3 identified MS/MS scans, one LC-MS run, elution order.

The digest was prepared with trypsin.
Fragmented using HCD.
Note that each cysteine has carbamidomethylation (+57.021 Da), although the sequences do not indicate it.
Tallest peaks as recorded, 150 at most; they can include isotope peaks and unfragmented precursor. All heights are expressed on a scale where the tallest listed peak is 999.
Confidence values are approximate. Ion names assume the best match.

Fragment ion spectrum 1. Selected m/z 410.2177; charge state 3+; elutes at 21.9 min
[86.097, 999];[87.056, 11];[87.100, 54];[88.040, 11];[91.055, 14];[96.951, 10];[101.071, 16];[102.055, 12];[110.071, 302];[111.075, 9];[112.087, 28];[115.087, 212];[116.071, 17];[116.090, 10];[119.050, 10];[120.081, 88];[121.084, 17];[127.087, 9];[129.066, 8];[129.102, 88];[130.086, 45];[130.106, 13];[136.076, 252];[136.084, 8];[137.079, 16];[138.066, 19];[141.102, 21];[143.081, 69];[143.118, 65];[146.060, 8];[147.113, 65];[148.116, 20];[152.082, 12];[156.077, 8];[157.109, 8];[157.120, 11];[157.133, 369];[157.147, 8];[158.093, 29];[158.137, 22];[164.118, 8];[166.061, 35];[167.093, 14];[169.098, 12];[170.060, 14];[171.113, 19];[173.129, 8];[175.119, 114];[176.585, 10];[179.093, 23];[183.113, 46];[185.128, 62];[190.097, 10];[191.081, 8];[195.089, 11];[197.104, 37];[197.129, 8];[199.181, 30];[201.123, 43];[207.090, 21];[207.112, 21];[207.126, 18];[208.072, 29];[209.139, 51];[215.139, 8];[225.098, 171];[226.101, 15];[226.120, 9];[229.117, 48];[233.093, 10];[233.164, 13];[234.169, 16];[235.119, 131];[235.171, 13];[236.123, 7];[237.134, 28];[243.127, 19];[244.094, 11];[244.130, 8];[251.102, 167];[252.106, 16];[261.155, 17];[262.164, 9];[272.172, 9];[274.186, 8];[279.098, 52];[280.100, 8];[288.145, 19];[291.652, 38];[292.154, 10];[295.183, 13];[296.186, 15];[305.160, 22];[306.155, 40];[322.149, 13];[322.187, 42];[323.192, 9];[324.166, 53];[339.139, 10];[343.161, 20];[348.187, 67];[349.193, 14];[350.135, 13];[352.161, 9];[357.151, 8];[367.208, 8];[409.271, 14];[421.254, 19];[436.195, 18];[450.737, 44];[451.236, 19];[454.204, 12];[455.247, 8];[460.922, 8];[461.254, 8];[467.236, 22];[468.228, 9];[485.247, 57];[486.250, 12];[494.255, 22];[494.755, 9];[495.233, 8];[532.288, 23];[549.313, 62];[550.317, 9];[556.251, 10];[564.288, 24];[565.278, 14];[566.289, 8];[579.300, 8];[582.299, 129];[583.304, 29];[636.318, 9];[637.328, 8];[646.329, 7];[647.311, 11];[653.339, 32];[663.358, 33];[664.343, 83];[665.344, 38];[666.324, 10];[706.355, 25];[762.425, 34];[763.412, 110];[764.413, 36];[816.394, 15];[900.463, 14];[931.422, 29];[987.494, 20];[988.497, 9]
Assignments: 147.113 y1; 261.155 y2; 348.187 y3; 485.247 y4; 243.127 y4++; 582.299 y5; 291.652 y5++; 653.339 y6; 816.394 y7; 931.422 y8; 579.300 y10++; 185.128 b2; 129.102 y1-H2O; 130.086 y1-NH3; 467.236 y4-H2O; 564.288 y5-H2O; 565.278 y5-NH3; 157.133 a2; 141.102 internal AP-CO; 169.098 internal AP; 197.104 internal HS-CO; 201.123 internal ID-CO; 207.126 internal PH-CO; 225.098 internal HS; 229.117 internal ID; 235.119 internal PH; 251.102 internal DY-CO; 279.098 internal DY; 306.155 internal APH; 322.149 internal PHS; 339.139 internal HSN; 350.135 internal DYA; 436.195 internal PHSN; 86.097 immonium L/I; 87.056 immonium N; 88.040 immonium D; 110.071 immonium H; 136.076 immonium Y; 87.100 immonium L/I isotope; 111.075 immonium H isotope; 130.106 y1-H2O isotope; 137.079 immonium Y isotope; 148.116 y1 isotope; 158.137 a2 isotope; 226.101 internal HS isotope; 236.123 internal PH isotope; 252.106 internal DY-CO isotope; 280.100 internal DY isotope; 292.154 y5++ isotope; 349.193 y3 isotope; 486.250 y4 isotope; 583.304 y5 isotope
Best match: ALIDYAPHSNK
How sure: 90%
PTMs: none
Molecular formula: C55H85N15O17
Monoisotopic mass: 1227.6248 Da
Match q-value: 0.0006
Observed mass: 1227.631 Da

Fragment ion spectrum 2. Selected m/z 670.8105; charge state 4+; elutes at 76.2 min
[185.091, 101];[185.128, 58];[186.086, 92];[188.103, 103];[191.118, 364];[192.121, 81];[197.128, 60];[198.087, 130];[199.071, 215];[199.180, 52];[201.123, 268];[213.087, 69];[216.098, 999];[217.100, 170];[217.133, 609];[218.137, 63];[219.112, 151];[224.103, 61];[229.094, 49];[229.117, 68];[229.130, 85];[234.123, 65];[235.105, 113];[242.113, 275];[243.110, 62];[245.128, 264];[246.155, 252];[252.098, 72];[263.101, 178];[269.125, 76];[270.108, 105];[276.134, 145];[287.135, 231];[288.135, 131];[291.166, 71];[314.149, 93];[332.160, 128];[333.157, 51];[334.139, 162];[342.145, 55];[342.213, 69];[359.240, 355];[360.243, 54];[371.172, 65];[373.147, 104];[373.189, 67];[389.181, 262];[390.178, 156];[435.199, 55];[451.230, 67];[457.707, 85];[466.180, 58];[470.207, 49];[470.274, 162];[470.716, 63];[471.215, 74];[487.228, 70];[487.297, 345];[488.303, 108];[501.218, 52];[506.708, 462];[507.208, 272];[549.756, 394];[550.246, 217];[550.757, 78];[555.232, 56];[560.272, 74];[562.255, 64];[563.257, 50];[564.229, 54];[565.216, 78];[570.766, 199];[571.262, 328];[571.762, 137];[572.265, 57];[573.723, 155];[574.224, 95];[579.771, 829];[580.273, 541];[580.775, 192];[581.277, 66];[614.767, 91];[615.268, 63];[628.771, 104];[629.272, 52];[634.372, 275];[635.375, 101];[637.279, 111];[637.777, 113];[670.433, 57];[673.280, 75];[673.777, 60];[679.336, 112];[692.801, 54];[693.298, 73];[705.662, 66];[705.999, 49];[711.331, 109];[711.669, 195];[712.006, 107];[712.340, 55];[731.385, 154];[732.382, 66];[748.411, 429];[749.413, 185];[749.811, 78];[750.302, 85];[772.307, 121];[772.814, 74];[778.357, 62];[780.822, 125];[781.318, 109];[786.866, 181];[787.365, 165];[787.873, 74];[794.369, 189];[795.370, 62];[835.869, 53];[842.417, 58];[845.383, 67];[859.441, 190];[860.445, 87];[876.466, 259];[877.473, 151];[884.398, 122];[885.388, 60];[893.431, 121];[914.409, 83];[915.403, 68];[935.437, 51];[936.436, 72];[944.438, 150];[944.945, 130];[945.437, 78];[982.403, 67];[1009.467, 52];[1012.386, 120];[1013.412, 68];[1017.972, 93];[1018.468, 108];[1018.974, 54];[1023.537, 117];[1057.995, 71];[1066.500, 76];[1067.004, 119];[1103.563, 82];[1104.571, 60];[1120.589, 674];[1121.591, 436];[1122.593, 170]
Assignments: 246.155 y2; 359.240 y3; 487.297 y4; 634.372 y5; 748.411 y6; 876.466 y7; 1023.537 y8; 1120.589 y9; 637.279 y10++; 786.866 y12++; 944.438 y15++; 1017.972 y16++; 1066.500 y17++; 216.098 b2; 287.135 b3; 229.130 y2-NH3; 342.213 y3-NH3; 470.274 y4-NH3; 731.385 y6-NH3; 859.441 y7-NH3; 1103.563 y9-NH3; 628.771 y10-NH3++; 778.357 y12-NH3++; 835.869 y13-NH3++; 935.437 y15-H2O++; 1009.467 y16-NH3++; 1057.995 y17-NH3++; 198.087 b2-H2O; 199.071 b2-NH3; 269.125 b3-H2O; 270.108 b3-NH3; 188.103 a2; 314.149 internal PFS-H2O; 332.160 internal PFS; 333.157 internal NAF; 334.139 internal AFD; 373.189 internal PFQ; 390.178 internal FQN; 487.228 internal PFQN; 560.272 internal PFSLD; 217.100 b2 isotope; 360.243 y3 isotope; 488.303 y4 isotope; 629.272 y10-NH3++ isotope; 635.375 y5 isotope; 637.777 y10++ isotope; 732.382 y6-NH3 isotope; 749.413 y6 isotope; 787.365 y12++ isotope; 787.873 y12++ 2nd isotope; 860.445 y7-NH3 isotope; 877.473 y7 isotope; 944.945 y15++ isotope; 1018.468 y16++ isotope; 1018.974 y16++ 2nd isotope; 1067.004 y17++ isotope; 1104.571 y9-NH3 isotope; 1121.591 y9 isotope; 1122.593 y9 2nd isotope
Best match: TNAFDPFSLDLWDPFQNFQLAR plus a calcium ion in place of two protons (+37.947 Da), site not determined
How sure: 90%
Observed mass: 2679.213 Da

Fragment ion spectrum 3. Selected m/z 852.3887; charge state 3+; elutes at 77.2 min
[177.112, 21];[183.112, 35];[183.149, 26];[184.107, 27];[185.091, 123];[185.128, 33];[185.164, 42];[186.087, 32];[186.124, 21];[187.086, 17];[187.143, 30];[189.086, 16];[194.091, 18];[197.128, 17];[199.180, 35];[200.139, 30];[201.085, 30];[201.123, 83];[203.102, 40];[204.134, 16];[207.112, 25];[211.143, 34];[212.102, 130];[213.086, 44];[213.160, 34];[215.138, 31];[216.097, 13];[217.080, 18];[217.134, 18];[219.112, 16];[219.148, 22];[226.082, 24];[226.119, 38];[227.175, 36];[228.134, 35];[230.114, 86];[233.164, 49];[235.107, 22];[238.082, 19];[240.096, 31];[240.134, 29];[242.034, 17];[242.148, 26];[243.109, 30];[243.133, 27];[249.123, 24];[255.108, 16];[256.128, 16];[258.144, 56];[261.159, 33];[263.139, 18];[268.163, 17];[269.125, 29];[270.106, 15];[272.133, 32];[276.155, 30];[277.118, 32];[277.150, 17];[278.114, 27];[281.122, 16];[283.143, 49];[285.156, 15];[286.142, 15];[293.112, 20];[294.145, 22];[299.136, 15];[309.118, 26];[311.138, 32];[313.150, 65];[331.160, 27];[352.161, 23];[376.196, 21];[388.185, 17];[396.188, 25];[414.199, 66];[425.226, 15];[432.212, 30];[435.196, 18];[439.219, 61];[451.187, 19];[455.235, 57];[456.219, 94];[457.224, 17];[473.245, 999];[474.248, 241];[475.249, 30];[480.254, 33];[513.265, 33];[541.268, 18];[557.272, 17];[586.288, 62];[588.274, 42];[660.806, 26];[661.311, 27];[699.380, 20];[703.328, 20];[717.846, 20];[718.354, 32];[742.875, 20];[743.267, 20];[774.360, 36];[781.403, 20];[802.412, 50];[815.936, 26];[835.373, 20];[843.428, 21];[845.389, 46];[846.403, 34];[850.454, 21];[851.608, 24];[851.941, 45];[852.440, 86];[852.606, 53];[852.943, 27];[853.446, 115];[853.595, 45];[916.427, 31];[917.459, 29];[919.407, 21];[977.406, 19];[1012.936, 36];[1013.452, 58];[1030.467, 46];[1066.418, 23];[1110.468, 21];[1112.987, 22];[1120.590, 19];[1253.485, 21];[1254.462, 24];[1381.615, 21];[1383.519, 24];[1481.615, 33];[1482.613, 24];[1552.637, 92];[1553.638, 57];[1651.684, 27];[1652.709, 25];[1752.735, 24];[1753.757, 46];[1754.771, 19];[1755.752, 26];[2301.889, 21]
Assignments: 376.196 y3; 473.245 y4; 588.274 y5; 774.360 y6; 845.389 y7; 916.427 y8; 1030.467 y9; 1012.936 y17++; 1112.987 y19++; 203.102 b2; 331.160 b3; 432.212 b4; 272.133 y2-NH3; 455.235 y4-H2O; 456.219 y4-NH3; 1013.452 y9-NH3; 185.091 b2-H2O; 313.150 b3-H2O; 414.199 b4-H2O; 513.265 b5-H2O; 835.373 b8-NH3; 183.112 internal TV-H2O; 186.087 internal NA; 189.086 internal DT-CO; 201.123 internal TV; 212.102 internal TQ-H2O; 213.086 internal DP; 217.080 internal DT; 230.114 internal TQ; 249.123 internal TF; 278.114 internal YN; 281.122 internal PSN-H2O; 283.143 internal FY-CO; 299.136 internal PSN; 311.138 internal FY; 457.224 y4-NH3 isotope; 474.248 y4 isotope; 475.249 y4 2nd isotope
Best match: TTQTVAVEFDTFYNAAWDPSNR plus a sodium ion in place of a proton (+21.982 Da), site not determined
How sure: 90%
Observed mass: 2554.144 Da